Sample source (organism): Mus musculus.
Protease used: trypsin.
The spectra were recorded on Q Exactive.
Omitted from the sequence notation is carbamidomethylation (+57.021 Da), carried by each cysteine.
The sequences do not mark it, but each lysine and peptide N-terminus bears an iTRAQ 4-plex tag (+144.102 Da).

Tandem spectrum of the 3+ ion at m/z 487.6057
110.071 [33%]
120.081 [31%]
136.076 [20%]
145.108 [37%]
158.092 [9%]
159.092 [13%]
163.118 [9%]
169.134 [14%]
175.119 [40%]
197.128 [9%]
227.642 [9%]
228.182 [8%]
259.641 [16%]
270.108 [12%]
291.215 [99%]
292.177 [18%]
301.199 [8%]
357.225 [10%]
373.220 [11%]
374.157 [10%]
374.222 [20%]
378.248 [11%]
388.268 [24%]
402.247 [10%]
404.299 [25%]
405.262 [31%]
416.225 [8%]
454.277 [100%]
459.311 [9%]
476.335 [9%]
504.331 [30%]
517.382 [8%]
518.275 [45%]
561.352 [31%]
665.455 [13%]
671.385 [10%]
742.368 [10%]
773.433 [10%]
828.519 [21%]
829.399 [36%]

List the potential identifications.
FLVGPDGIPVM[Oxidation]R, 99%

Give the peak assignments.
175.119 [y1], 518.275 [y4], 259.641 [y4 2+], 292.177 [b1], 405.262 [b2], 504.331 [b3], 561.352 [b4], 773.433 [b6], 158.092 [y1-NH3], 357.225 [y3-CH4SO], 454.277 [y4-CH4SO], 227.642 [y4-CH4SO 2+], 476.335 [a3], 270.108 [int GPD], 120.081 [imm F], 145.108 [cleaved tag]